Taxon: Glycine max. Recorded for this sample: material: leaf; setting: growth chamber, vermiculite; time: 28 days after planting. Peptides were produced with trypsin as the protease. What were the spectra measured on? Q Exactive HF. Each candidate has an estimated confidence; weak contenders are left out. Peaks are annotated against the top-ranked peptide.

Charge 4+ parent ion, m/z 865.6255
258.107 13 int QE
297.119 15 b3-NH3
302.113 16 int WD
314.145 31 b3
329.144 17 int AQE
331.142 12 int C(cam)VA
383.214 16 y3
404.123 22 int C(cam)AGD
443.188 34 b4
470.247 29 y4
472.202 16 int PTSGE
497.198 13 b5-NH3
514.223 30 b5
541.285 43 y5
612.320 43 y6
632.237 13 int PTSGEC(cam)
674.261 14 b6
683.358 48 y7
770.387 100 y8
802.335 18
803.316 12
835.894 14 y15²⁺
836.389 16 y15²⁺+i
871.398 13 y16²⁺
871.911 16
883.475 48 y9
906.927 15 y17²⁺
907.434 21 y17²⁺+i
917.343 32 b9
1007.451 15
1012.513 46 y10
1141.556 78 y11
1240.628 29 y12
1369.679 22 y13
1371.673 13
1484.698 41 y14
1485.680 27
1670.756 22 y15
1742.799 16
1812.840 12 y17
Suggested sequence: NAQEAC(cam)AGDPTSGEC(cam)VAAWDEVEELSAAASHAR - near certain
Mass error: -0.3 ppm | Backbone bonds with an ion: 20 of 32 | Organism: Glycine max | Precursor neutral mass: 3458.473 Da